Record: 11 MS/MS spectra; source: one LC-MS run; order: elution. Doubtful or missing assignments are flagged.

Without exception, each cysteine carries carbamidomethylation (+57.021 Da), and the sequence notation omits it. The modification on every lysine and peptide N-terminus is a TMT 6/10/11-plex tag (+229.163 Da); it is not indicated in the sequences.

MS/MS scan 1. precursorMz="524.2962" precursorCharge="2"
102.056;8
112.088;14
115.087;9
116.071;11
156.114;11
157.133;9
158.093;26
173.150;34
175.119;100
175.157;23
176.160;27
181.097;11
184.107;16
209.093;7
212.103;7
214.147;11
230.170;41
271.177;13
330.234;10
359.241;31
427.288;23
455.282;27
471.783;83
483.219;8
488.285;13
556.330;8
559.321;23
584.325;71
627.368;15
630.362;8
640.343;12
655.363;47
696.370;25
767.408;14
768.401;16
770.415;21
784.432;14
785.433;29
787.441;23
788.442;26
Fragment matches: -
Top candidate: no reliable match
Observed mass: 1046.578 Da

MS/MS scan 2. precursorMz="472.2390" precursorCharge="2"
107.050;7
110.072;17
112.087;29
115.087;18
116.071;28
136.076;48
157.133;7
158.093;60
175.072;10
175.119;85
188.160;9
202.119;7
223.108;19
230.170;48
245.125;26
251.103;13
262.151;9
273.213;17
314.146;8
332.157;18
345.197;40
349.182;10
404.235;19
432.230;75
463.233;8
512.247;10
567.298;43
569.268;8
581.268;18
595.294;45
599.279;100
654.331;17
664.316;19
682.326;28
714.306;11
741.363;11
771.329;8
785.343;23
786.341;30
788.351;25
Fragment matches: -
Top candidate: no confident match
Observed mass: 942.463 Da

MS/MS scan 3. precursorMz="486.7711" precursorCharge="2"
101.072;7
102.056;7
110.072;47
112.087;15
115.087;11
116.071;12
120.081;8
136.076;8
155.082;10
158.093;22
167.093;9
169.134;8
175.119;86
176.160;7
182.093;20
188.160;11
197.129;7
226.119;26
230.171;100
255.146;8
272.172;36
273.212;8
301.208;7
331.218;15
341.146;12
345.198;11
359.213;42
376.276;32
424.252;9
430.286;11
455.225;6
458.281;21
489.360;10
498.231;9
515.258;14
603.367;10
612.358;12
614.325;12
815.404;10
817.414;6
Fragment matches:
imm(E): 102.056
imm(R-NH3): 112.087
y1-NH3: 158.093
y1: 175.119
internal PGA: 226.119
whole tag: 230.171
a1: 331.218
internal PGAD: 341.146
b1: 359.213
a2: 430.286
b2: 458.281
y5-NH3: 498.231
y5: 515.258
b4: 612.358
y6: 614.325
Top candidate: EVPGADR
Match confidence: 0.50
Observed mass: 971.528 Da

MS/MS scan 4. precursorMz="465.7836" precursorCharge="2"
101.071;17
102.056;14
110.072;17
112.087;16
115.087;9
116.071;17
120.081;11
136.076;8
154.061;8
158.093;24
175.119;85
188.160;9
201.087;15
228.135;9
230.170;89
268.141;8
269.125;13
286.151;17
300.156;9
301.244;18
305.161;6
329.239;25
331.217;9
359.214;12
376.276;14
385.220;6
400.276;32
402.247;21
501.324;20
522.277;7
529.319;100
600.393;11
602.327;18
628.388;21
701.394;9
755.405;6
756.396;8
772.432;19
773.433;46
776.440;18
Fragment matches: -
Top candidate: no confident match
Observed mass: 929.553 Da

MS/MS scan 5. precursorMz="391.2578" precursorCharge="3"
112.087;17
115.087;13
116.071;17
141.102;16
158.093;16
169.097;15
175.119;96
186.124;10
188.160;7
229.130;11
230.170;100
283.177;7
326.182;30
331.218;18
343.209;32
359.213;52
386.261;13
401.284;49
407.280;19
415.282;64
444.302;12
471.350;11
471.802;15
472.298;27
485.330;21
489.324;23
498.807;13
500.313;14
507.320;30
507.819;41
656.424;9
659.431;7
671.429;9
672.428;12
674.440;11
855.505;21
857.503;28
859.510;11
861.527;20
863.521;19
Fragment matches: -
Top candidate: none found
Observed mass: 1170.752 Da

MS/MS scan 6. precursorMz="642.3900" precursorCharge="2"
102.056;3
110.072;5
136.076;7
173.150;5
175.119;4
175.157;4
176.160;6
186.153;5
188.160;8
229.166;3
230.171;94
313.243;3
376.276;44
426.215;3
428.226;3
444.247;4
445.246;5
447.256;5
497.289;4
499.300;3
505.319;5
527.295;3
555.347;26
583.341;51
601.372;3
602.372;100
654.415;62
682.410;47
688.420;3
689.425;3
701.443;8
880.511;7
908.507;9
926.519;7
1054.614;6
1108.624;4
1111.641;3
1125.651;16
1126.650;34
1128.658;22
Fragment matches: -
Top candidate: unassigned
Observed mass: 1282.765 Da

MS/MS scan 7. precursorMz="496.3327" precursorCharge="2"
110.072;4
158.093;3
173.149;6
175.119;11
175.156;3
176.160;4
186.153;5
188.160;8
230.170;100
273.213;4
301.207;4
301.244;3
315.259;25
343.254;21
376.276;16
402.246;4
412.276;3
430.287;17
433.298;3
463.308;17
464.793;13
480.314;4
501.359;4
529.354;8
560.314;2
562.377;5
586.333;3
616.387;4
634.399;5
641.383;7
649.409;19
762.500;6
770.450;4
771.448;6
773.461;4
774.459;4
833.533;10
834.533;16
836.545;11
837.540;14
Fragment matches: -
Top candidate: no confident match
Observed mass: 990.651 Da

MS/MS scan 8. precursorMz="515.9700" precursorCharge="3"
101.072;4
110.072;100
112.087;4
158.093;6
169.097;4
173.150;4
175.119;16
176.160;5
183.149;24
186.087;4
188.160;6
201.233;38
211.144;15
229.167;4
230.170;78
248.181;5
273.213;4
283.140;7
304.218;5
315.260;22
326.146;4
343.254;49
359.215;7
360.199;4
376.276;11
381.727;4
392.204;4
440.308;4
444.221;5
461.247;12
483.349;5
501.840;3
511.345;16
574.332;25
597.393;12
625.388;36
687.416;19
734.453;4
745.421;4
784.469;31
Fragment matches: -
Top candidate: not identified
Observed mass: 1544.888 Da

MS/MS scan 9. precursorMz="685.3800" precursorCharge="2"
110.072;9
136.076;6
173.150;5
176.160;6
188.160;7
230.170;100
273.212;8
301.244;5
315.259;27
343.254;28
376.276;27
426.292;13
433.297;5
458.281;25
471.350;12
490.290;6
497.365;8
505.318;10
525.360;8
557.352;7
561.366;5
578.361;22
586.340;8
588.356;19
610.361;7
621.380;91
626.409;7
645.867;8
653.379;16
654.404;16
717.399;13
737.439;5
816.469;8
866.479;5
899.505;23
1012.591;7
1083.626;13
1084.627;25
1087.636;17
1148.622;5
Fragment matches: -
Top candidate: no confident match
Observed mass: 1368.745 Da

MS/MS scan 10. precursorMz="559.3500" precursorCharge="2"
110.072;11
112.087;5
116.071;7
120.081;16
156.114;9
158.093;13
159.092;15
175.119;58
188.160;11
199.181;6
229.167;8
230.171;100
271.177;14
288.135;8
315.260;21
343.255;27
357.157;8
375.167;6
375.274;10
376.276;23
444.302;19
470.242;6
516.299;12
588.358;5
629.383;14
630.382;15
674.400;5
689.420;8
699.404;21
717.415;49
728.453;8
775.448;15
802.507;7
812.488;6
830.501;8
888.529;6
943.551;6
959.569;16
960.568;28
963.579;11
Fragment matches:
imm(R-NH3): 112.087
y1-NH3: 158.093
imm(W): 159.092
y1: 175.119
whole tag: 230.171
y2-NH3: 271.177
internal TW: 288.135
a1: 315.260
b1: 343.255
internal TWS-H2O: 357.157
internal TWS: 375.167
b2: 444.302
b3: 630.382
y5: 674.400
a4: 689.420
b4-H2O: 699.404
b4: 717.415
y6: 775.448
a5: 802.507
b5-H2O: 812.488
b5: 830.501
Top candidate: ITWSIIR
Match confidence: 0.95
Mods: only the fixed ones
Formula: C50[13C]4H89N12[15N]O12
Mass error: -0.3 ppm
Explained intensity: 67%
Bonds covered: 6 of 6
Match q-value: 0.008
Observed mass: 1116.685 Da

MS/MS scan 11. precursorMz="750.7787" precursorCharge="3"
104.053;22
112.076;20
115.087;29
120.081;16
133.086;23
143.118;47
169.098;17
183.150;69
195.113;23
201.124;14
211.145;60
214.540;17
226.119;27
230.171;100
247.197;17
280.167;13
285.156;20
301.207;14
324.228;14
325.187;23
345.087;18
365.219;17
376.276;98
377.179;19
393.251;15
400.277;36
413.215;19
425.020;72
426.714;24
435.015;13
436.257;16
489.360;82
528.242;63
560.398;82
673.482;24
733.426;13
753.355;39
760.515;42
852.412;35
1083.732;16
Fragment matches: -
Top candidate: none found
Observed mass: 2249.314 Da

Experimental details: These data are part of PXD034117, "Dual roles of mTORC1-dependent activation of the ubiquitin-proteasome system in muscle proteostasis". In terms of species, the sample is from Mus musculus. Conditions of this sample: material: skeletal muscle. The peptides come from proteins digested with trypsin. Data were collected on Q Exactive HF.